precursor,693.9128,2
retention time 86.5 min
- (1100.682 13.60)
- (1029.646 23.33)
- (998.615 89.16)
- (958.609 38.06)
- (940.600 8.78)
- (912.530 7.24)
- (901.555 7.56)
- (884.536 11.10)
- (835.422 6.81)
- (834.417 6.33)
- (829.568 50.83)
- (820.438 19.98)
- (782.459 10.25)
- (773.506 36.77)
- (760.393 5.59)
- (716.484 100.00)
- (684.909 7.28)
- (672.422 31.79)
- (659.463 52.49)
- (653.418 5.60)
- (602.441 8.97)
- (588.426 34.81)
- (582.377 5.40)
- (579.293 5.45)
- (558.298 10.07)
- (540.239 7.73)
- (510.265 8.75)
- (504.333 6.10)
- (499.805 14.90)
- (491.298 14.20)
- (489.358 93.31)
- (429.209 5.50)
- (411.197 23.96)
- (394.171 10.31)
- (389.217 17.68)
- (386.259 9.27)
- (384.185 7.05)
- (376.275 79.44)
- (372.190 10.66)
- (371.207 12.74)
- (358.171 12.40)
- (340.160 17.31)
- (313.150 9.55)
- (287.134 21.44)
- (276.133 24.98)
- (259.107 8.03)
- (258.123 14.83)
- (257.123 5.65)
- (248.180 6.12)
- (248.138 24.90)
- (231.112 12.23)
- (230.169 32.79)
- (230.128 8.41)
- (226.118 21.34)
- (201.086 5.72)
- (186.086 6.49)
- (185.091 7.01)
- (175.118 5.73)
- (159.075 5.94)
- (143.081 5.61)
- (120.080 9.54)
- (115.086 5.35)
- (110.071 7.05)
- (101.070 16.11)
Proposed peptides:
1) TGQAAELGGLLK(tmt) (0.99)
PTMs: a TMT 6/10/11-plex tag on K12 | Theoretical neutral mass: 1385.8081 Da | Organism: Felis catus | Observed mass: 1385.811 Da | Residues whose order the peaks leave open: T1-G2
Peak annotations: [(101.07, "Q immonium"), (115.09, "internal AA-CO"), (143.08, "internal AA"), (159.08, "b2+"), (186.09, "internal GQ"), (201.09, "internal AE"), (230.17, "cleaved tag"), (257.12, "internal GQA"), (287.13, "b3+"), (340.16, "b4-H2O+"), (358.17, "b4+"), (376.28, "y1+"), (411.20, "b5-H2O+"), (429.21, "b5+"), (489.36, "y2+"), (540.24, "b6-H2O+"), (602.44, "y3+"), (659.46, "y4+"), (684.91, "p-H2O++"), (716.48, "y5+"), (829.57, "y6+"), (940.60, "y7-H2O+"), (958.61, "y7+"), (1029.65, "y8+"), (1100.68, "y9+")]

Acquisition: The origin of the sample is Felis catus. Sample details: material: kidney cortex. Protein cleavage by trypsin. MS instrument: Orbitrap Fusion Lumos.